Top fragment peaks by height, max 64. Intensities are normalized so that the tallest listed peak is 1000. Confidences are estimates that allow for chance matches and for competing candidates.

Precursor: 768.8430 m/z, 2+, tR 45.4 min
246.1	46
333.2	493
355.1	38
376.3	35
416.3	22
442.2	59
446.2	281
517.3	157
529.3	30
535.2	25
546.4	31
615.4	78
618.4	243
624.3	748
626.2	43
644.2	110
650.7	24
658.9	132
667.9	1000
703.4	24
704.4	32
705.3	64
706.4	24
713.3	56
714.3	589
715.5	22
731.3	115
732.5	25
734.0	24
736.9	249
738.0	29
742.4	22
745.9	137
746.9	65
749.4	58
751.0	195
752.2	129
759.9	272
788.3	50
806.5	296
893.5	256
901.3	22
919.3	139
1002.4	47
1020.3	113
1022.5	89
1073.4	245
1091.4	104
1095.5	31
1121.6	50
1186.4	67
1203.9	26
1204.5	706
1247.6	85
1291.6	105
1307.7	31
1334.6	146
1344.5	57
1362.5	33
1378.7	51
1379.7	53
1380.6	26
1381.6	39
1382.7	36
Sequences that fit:
1. (+42.01)-C(+57.02)SPQESGMTALSAR: 99%
Formula: C60H101N19O24S2 | Theoretical neutral mass: 1535.6708 Da | Precursor mass error: +0.4 ppm | Bonds covered: 12 of 13 | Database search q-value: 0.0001 | Protein match: Isoform 1 of Endonuclease III-like protein 1 (NTHL1, P78549-1) | Position in protein: 2-15 | Taxon: Homo sapiens | Measured neutral mass: 1535.671 Da | Order taken from the database: P3-Q4
Peak identities:
246.1 y2
333.2 y3
446.2 y4
517.3 y5
618.4 y6
624.3 y12^2
626.2 b5-18
644.2 b5
658.9 y13-18^2
667.9 y13^2
703.4 a6
713.3 b6-18
714.3 b6-17
715.5 b6-17 iso1
731.3 b6
749.4 y7
759.9 precursor-18^2
788.3 b7
806.5 y8
893.5 y9
901.3 b8-18
919.3 b8
1002.4 b9-18
1020.3 b9
1022.5 y10
1073.4 b10-18
1091.4 b10
1186.4 b11-18
1204.5 b11
1247.6 y12
1291.6 b12
1334.6 y13
1344.5 b13-18
1362.5 b13

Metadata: Organism: Homo sapiens. Proteolysis: trypsin. Peptides were fragmented with CID and the spectra were recorded on Orbitrap Fusion Lumos. The fragment scans are low resolution (about ±0.5 m/z).